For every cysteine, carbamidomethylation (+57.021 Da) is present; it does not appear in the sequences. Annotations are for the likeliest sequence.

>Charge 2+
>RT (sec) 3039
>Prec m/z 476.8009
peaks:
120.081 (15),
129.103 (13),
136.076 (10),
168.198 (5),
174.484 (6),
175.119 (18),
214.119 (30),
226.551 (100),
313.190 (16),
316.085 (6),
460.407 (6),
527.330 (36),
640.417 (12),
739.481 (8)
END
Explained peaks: y1 at 175.119, y5 at 527.330, y6 at 640.417, y7 at 739.481, b2 at 214.119, b3 at 313.190
Proposed sequence: VNVLPVVGR 99%
Modifications: none | Calculated mass: 951.5866 Da | Intensity explained: 43%

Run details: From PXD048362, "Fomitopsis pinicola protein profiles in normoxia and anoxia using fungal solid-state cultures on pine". The sample derives from Fomitopsis pinicola. The digesting enzyme was trypsin. The mass spectrometer used for acquisition was Orbitrap Exploris 480.